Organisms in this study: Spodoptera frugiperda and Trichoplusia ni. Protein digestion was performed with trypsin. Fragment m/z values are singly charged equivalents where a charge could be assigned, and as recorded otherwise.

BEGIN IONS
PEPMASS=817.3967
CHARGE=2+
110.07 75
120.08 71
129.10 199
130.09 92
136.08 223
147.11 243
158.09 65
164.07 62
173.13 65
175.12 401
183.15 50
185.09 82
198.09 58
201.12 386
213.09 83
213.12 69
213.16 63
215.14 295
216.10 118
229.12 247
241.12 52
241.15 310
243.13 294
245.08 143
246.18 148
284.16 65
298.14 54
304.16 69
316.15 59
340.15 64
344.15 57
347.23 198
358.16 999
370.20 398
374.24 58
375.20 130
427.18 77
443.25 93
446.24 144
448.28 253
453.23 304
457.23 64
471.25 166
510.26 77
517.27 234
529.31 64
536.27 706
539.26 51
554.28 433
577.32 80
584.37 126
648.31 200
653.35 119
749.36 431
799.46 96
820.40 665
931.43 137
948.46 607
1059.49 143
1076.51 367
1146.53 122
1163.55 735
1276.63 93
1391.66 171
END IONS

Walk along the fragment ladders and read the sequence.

The neutral mass of the precursor (m/z 817.3967, 2+) is 1632.779 Da.

y series, reading in from the C-terminus, initial value water plus a proton (19.018):
y1 175.12: +156.10 = R
y2 304.16: +129.04 = E
y3 375.20: +71.04 = A
y4 446.24: +71.04 = A
y5 517.27: +71.03 = A
y6 648.31: +131.04 = M
y7 749.36: +101.05 = T
y8 820.40: +71.04 = A
y9 948.46: +128.06 = Q
y10 1076.51: +128.05 = Q
y11 1163.55: +87.04 = S
y12 1276.63: +113.08 = L/I
y13 1391.66: +115.03 = D
Subtract the last y ion from the whole peptide (MH+): 242.13 = a gap (could be E + L/I, or K + N, in either order)

For the b series, read from the N-terminus and start from a proton (1.007):
b2 243.13: +242.12 = a gap (could be E + L/I, or K + N, in either order)
b3 358.16: +115.03 = D
b4 471.25: +113.09 = L/I

The steps fix [gap 242.12]DLSQQATMAAAER, where a mass stands for residues that they leave open. Read L as L or I.

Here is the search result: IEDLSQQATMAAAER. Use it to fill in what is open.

IE weighs 242.127, for the gap of 242.12.
Calculated mass 1632.778 Da; observed 1632.779 Da.

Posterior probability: 0.99
Annotated peaks: 175.12 (y1+); 304.16 (y2+); 375.20 (y3+); 446.24 (y4+); 517.27 (y5+); 648.31 (y6+); 749.36 (y7+); 820.40 (y8+); 948.46 (y9+); 1076.51 (y10+); 1163.55 (y11+); 1276.63 (y12+); 1391.66 (y13+); 243.13 (b2+); 358.16 (b3+); 471.25 (b4+); 158.09 (y1-NH3+); 931.43 (y9-NH3+); 1059.49 (y10-NH3+); 1146.53 (y11-NH3+); 340.15 (b3-H2O+); 453.23 (b4-H2O+); 215.14 (a2+); 443.25 (a4+); 173.13 (LS-CO internal); 198.09 (SQ-H2O internal); 201.12 (LS internal); 216.10 (SQ internal); 229.12 (DL internal); 245.08 (ED internal); 298.14 (DLS-H2O internal); 316.15 (DLS internal); 344.15 (SQQ internal)